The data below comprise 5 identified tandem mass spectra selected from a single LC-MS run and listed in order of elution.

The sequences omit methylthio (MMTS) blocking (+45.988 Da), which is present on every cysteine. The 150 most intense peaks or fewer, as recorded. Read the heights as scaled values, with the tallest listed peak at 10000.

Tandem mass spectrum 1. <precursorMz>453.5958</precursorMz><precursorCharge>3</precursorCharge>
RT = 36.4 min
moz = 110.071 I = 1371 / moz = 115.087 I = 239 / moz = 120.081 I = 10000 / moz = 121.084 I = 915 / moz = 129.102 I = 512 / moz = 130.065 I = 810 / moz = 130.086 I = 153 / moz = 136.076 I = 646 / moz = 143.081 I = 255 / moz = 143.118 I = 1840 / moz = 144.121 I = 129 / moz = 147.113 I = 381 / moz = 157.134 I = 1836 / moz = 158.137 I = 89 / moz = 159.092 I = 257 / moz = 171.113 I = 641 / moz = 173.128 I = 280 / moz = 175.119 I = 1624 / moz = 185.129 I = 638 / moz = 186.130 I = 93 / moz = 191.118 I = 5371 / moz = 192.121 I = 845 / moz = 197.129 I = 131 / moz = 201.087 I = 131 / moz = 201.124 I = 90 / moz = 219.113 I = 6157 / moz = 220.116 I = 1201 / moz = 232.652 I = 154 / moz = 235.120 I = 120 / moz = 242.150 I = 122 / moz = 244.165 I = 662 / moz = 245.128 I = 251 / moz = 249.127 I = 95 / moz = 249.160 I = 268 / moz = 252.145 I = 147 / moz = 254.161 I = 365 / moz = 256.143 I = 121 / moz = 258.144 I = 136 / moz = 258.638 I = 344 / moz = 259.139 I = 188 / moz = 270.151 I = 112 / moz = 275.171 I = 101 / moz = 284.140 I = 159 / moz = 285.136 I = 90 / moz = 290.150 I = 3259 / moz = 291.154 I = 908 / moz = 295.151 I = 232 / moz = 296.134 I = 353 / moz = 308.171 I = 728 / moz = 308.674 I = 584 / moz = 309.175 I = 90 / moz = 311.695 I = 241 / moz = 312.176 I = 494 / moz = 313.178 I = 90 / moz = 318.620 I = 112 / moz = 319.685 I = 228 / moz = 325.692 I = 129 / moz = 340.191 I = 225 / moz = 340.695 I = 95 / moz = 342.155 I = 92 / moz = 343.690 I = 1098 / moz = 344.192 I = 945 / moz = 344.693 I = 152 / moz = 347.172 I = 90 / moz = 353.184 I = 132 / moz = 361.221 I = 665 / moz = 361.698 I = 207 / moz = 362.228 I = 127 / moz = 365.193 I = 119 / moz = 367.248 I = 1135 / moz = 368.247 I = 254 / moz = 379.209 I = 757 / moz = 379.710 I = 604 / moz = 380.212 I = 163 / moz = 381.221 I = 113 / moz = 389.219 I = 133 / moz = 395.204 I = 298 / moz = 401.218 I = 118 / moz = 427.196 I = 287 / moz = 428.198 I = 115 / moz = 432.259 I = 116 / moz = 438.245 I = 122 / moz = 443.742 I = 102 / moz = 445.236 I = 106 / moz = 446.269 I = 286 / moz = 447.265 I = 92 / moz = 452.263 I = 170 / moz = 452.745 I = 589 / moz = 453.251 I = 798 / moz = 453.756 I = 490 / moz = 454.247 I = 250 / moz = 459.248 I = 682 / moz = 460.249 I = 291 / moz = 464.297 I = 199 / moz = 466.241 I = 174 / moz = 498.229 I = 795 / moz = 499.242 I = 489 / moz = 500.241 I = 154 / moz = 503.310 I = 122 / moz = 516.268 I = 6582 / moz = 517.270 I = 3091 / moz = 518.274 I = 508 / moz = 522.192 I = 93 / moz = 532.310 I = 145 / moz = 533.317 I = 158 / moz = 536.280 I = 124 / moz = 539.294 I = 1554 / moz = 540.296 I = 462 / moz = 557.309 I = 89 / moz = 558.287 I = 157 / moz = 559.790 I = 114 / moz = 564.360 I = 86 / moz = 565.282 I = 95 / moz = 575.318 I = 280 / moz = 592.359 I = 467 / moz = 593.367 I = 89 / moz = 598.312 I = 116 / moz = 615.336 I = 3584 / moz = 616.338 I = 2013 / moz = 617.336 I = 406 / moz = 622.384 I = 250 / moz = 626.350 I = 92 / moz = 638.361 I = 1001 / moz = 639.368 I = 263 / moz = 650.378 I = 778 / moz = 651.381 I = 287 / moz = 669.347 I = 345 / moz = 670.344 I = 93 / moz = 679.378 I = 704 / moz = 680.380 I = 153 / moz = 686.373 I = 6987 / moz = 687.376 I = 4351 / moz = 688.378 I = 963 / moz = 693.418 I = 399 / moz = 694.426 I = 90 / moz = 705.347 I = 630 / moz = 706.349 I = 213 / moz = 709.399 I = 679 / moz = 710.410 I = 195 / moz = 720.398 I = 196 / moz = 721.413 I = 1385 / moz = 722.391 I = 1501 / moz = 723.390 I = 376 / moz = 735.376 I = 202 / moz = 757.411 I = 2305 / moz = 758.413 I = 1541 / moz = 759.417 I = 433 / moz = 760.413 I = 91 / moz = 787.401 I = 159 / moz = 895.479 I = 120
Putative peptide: RPLPWAVSAHPK - very high
Modifications: none
Bond coverage: 9 of 11
Labelled peaks:
mz,ion
191.118,y3 2+
175.119,b3-H2O 2+
539.294,y5
721.413,b6
110.071,H immonium
367.248,b3
638.361,y6
650.378,b5
709.399,y7
244.165,y2
129.102,y1-H2O
540.296,y5 iso1
693.418,a6
147.113,y1
254.161,b2
296.134,int. SAH
395.204,int. VSAH
651.381,b5 iso1
639.368,y6 iso1
159.092,W immonium
368.247,b3 iso1
454.247,int. PWAV
622.384,a5
319.685,y6 2+
464.297,b4
232.652,b4 2+
130.086,y1-NH3
258.144,int. AVS
325.692,b5 2+
895.479,y8
381.221,y3
270.151,y5 2+
694.426,a6 iso1

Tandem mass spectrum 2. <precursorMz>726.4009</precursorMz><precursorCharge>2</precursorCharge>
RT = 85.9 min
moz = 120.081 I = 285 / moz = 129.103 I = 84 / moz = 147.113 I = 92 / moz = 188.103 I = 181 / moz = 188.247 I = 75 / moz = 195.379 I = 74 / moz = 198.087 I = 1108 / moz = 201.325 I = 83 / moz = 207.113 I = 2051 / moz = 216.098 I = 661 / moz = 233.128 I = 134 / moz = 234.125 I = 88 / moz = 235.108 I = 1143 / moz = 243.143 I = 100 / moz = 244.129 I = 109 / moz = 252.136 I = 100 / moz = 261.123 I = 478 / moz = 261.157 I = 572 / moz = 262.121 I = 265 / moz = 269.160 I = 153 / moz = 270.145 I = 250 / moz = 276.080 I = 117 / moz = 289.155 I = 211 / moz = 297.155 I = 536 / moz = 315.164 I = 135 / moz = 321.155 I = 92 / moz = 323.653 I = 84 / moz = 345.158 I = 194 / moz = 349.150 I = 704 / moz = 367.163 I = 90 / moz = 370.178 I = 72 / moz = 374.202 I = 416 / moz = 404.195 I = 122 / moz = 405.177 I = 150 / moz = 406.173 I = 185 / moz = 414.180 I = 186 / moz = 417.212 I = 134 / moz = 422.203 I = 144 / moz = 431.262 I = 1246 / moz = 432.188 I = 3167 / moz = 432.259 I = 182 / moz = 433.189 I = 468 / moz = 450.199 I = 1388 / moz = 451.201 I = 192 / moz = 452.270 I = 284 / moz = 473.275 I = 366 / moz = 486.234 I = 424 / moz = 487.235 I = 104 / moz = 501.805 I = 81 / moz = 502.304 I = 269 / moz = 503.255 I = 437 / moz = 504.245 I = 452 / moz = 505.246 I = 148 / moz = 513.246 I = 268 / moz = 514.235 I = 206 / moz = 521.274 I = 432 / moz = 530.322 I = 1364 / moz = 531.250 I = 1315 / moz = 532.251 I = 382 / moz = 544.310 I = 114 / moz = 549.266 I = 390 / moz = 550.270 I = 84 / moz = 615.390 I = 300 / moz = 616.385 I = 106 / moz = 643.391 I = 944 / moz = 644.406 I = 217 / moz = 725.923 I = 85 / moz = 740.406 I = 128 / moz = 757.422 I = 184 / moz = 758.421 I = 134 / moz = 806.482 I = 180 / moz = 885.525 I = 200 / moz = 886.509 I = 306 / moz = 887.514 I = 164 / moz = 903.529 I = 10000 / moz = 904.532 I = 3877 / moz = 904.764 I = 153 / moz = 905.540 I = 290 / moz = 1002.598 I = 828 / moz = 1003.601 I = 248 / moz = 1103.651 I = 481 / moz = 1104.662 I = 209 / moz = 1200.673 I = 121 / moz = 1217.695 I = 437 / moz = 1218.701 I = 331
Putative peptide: SFNTVPYIVGINK - very high
Modifications: none
Bond coverage: 9 of 12
Labelled peaks:
mz,ion
903.529,y8
904.532,y8 iso1
432.188,b4-H2O
207.113,a2
450.199,b4
530.322,y5
531.250,b5-H2O
431.262,y4
235.108,b2
198.087,int. NT-H2O
1002.598,y9
349.150,b3
216.098,int. NT
261.157,y2
297.155,int. NTV-H2O
1103.651,y10
261.123,int. PY
433.189,b4-H2O iso1
1217.695,y11
521.274,a5
549.266,b5
532.251,b5-H2O iso1
473.275,int. VPYI
1218.701,y11 iso1
886.509,y8-NH3
905.540,y8 iso2
120.081,F immonium
452.270,y8 2+
262.121,int. FN
1003.601,y9 iso1
1104.662,y10 iso1
451.201,b4 iso1
188.103,int. NT-CO
806.482,y7
887.514,y8-NH3 iso1
422.203,a4
315.164,int. NTV
233.128,int. PY-CO
1200.673,y11-NH3
244.129,y2-NH3
243.143,y2-H2O
321.155,a3
147.113,y1
234.125,int. FN-CO
550.270,b5 iso1
129.103,y1-H2O
501.805,y9 2+

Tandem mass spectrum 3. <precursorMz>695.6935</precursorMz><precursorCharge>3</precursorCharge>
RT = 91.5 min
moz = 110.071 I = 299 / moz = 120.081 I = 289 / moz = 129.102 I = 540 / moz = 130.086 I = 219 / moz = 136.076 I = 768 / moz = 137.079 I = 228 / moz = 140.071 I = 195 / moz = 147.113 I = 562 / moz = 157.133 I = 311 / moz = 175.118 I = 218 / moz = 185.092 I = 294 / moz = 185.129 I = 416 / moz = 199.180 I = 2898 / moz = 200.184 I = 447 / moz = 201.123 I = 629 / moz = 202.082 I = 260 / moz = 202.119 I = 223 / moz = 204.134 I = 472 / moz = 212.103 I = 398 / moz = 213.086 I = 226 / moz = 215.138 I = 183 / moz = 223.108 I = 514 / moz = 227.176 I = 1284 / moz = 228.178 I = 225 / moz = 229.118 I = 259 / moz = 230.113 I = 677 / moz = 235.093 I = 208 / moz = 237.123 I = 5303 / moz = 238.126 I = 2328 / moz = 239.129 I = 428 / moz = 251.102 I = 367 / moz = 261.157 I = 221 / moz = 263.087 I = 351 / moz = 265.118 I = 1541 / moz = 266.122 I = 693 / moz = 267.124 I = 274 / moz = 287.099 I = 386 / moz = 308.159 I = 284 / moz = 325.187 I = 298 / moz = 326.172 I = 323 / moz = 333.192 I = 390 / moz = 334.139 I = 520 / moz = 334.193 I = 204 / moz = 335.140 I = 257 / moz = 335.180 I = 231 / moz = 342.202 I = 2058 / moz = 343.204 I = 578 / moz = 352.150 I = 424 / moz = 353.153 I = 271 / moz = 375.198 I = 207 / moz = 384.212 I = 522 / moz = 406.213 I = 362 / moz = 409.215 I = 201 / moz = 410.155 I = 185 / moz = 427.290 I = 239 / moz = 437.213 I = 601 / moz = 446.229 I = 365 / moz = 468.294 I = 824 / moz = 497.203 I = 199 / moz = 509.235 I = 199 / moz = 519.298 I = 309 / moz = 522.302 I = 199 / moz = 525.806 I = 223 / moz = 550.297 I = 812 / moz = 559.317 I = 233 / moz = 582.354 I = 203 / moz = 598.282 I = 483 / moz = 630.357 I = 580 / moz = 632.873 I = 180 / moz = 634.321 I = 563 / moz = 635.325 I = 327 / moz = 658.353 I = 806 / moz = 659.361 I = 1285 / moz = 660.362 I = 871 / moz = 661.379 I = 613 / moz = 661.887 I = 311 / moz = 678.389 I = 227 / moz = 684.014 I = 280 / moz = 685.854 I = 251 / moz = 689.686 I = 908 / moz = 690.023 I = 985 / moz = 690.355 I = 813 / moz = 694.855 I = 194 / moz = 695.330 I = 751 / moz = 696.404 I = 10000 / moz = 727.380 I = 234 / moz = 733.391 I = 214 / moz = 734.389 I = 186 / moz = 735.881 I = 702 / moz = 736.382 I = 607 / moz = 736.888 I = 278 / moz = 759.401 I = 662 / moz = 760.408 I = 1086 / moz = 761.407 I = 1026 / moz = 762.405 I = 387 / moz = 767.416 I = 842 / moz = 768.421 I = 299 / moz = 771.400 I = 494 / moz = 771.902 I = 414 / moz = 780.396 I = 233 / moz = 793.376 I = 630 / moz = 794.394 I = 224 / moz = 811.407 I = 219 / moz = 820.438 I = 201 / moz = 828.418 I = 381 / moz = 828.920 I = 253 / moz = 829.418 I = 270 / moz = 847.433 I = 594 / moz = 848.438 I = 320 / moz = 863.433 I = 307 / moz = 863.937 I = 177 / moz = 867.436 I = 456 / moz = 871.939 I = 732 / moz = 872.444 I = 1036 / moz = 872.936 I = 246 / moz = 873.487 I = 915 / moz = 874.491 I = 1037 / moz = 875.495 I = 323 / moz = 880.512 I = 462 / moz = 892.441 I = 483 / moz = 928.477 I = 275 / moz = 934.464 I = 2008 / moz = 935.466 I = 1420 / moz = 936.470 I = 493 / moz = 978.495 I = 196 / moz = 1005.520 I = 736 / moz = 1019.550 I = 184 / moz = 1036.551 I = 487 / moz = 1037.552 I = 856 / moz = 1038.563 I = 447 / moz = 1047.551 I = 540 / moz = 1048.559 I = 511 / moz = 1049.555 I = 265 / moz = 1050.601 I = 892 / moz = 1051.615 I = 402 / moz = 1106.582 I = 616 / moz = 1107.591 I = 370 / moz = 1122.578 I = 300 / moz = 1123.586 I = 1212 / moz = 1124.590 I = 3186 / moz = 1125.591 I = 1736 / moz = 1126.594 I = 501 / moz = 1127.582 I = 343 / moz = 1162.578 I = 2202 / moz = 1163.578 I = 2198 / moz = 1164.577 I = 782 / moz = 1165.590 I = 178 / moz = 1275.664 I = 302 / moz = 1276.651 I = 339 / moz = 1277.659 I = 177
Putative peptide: QTISNACGTIGLIHAIANNK - very high
Modifications: only the fixed ones
Bond coverage: 17 of 19
Labelled peaks:
mz,ion
872.444,y17 2+ iso1
690.023,precursor-H2O 3+ iso1
689.686,precursor-H2O 3+
1050.601,y10
767.416,y7
690.355,precursor-H2O 3+ iso2
871.939,y17 2+
735.881,y14 2+
230.113,b2
661.379,y13 2+
736.382,y14 2+ iso1
847.433,b17-NH3 2+
630.357,y6
147.113,y1
129.102,y1-H2O
384.212,y7 2+
771.400,y15 2+
598.282,b6-NH3
880.512,y8
771.902,y15 2+ iso1
212.103,b2-H2O
828.418,y16 2+
446.229,y4
326.172,b3-NH3
661.887,y13 2+ iso1
863.433,y17-NH3 2+
768.421,y7 iso1
110.071,H immonium
325.187,b3-H2O
736.888,y14 2+ iso2
928.477,y18 2+
829.418,y16 2+ iso2
828.920,y16 2+ iso1
559.317,y5
213.086,b2-NH3
525.806,y10 2+
202.119,a2
261.157,y2
811.407,b16-H2O 2+
130.086,y1-NH3
375.198,y3
582.354,y11 2+
632.873,y12 2+
863.937,y17-NH3 2+ iso1

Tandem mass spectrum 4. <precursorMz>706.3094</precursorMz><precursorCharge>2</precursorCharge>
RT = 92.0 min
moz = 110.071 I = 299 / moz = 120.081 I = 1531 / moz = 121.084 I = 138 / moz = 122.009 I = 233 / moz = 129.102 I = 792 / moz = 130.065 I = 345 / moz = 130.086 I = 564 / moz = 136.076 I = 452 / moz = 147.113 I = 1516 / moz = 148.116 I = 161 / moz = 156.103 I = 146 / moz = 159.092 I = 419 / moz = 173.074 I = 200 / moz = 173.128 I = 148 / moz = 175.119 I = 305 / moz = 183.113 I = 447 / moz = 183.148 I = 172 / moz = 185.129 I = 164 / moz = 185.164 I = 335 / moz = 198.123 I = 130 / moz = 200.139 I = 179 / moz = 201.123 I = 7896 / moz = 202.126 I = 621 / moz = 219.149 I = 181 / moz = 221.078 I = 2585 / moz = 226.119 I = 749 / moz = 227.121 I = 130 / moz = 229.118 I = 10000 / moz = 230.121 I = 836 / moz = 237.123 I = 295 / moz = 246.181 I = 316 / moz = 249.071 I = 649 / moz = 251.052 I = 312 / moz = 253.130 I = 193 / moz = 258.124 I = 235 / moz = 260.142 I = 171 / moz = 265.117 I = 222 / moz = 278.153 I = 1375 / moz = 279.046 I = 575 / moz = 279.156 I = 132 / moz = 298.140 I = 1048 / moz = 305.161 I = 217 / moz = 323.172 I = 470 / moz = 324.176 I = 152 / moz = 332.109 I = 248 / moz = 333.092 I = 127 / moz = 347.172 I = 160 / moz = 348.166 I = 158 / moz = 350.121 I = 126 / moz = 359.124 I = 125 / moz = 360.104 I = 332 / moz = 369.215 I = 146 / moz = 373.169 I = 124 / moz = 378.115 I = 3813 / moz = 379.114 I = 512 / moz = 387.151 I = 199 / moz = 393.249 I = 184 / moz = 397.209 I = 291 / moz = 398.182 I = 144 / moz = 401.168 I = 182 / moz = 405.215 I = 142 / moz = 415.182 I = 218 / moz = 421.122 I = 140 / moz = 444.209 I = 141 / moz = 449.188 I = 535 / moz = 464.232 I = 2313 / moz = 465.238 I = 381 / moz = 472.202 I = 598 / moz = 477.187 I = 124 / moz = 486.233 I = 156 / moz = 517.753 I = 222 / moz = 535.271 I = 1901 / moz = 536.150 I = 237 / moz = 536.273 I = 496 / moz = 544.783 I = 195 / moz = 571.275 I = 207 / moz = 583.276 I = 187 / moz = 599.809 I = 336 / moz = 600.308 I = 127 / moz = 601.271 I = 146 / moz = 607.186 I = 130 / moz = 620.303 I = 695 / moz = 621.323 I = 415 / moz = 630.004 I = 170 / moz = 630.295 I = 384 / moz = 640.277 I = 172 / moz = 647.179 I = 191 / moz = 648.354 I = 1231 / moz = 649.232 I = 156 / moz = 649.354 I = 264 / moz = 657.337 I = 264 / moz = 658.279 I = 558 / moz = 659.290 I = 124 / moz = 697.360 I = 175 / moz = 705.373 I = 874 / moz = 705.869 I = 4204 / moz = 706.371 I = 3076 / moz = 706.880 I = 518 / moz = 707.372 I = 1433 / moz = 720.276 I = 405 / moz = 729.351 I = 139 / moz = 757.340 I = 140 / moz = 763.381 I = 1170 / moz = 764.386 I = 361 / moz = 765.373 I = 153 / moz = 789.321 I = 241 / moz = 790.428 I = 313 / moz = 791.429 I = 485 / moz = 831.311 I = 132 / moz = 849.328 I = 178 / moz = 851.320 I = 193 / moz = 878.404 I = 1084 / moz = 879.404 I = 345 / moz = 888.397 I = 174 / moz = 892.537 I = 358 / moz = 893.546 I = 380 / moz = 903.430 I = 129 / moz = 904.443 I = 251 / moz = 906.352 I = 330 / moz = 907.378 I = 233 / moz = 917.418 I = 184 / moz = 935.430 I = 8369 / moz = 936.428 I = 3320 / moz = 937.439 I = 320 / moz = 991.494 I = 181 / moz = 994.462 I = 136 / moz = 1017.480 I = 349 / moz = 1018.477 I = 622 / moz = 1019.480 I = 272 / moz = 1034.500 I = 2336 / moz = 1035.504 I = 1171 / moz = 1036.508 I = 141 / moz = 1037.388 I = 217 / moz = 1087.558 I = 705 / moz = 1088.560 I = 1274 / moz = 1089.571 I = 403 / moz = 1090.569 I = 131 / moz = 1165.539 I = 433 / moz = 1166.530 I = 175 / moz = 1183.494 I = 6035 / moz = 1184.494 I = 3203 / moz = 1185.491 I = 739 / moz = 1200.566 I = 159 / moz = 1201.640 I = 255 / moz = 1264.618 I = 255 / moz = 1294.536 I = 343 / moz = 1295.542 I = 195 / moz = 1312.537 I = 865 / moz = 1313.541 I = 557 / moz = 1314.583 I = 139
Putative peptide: VECVGDDIAWMK - very high
Modifications: only the fixed ones
Bond coverage: 11 of 11
Labelled peaks:
mz,ion
229.118,b2
935.430,y8
201.123,a2
1183.494,y10
378.115,b3
936.428,y8 iso1
1184.494,y10 iso1
221.078,int. CV-CO
1034.500,y9
464.232,y3
535.271,y4
147.113,y1
278.153,y2
648.354,y5
1035.504,y9 iso1
763.381,y6
878.404,y7
1312.537,y11
230.121,b2 iso1
129.102,y1-H2O
1185.491,y10 iso2
249.071,int. CV
202.126,a2 iso1
279.046,int. EC
130.086,y1-NH3
1313.541,y11 iso1
449.188,a4
379.114,b3 iso1
536.273,y4 iso1
159.092,W immonium
465.238,y3 iso1
764.386,y6 iso1
1017.480,y9-NH3
879.404,y7 iso1
1294.536,y11-H2O
360.104,b3-H2O
937.439,y8 iso2
251.052,int. EC-CO
649.354,y5 iso1
258.124,int. AW
517.753,y9 2+
415.182,int. DDIA
387.151,int. VGDD
1295.542,y11-H2O iso1
917.418,y8-H2O
401.168,int. GDDI
260.142,y2-H2O
185.129,int. IA
148.116,y1 iso1
649.232,b6
486.233,int. DIAW
1036.508,y9 iso2
421.122,int. CVGD
279.156,y2 iso1
350.121,a3
477.187,b4

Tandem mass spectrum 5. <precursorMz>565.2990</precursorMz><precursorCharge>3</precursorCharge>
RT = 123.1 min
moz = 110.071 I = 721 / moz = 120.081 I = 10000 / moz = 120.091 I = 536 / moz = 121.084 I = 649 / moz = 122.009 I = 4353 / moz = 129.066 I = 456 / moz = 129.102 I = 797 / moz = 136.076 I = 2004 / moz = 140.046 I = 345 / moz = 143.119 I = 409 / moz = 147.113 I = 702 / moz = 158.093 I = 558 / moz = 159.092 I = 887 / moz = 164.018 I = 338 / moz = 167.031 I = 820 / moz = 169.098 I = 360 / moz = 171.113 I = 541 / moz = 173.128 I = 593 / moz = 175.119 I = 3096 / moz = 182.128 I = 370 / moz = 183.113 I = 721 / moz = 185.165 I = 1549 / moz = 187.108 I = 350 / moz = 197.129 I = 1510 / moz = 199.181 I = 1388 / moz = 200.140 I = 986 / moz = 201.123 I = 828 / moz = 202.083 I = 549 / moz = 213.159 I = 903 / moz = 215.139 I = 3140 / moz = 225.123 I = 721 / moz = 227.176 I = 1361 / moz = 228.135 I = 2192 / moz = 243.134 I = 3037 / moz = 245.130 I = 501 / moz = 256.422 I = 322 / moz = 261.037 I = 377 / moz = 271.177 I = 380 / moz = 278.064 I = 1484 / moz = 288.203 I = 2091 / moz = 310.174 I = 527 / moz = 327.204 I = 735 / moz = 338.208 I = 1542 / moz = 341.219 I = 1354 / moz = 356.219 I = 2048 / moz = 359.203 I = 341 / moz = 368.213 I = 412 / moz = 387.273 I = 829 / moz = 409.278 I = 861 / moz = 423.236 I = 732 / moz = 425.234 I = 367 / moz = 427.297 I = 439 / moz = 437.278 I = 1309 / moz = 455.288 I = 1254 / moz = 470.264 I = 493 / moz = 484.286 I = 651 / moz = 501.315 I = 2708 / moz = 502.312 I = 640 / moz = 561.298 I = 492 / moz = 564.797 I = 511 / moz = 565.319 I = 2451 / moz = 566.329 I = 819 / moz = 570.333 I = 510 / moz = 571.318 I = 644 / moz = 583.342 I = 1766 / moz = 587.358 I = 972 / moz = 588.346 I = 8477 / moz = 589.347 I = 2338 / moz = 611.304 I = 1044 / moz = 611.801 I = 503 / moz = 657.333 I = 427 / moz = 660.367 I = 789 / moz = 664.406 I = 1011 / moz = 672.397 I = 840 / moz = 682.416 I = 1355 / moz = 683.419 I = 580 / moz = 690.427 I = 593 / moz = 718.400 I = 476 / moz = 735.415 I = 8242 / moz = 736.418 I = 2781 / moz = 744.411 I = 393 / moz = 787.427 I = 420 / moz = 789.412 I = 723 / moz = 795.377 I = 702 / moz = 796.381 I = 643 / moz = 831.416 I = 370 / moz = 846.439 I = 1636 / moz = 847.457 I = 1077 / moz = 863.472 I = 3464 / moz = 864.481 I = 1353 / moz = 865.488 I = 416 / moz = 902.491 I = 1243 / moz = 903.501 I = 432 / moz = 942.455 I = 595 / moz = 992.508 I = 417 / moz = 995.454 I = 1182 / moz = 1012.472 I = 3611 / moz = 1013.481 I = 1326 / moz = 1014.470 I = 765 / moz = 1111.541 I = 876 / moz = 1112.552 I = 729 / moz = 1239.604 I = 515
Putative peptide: ELLVQVCQFSNVLR - very high
Modifications: only the fixed ones
Bond coverage: 12 of 13
Labelled peaks:
mz,ion
120.081,F immonium
588.346,y5
735.415,y6
1012.472,y8
863.472,y7
215.139,a2
175.119,y1
243.134,b2
736.418,y6 iso1
501.315,y4
589.347,y5 iso1
228.135,int. VQ
288.203,y2
356.219,b3
583.342,b5
846.439,y7-NH3
185.165,int. LV-CO
338.208,b3-H2O
278.064,int. CQ
199.181,int. LL-CO
227.176,int. LL
682.416,b6
341.219,int. LVQ
864.481,y7 iso1
1013.481,y8 iso1
437.278,b4-H2O
455.288,b4
995.454,y8-NH3
611.304,y10-H2O 2+
664.406,b6-H2O
200.140,int. VQ-CO
213.159,int. LV
1111.541,y9
387.273,y3
327.204,int. VQV
423.236,y7-H2O 2+
1112.552,y9 iso1
225.123,b2-H2O
484.286,y4-NH3
121.084,F immonium iso1
571.318,y5-NH3
942.455,b8-NH3
683.419,b6 iso1
158.093,y1-NH3
202.083,int. SN
1239.604,y10
570.333,y5-H2O
611.801,y10-H2O 2+ iso1
718.400,y6-NH3
865.488,y7 iso2
368.213,y6 2+
271.177,y2-NH3
831.416,b7
359.203,y6-H2O 2+

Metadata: In terms of species, the sample is from Rattus norvegicus. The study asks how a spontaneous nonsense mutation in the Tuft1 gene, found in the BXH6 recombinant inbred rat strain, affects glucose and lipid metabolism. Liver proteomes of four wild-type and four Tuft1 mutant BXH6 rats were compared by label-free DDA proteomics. The sample: strain: BXH6 recombinant inbred; material: liver; genotype: Tuft1 nonsense mutant. Peptides were generated by digestion with trypsin. Fragment spectra were generated by HCD and measured on Orbitrap Exploris 480.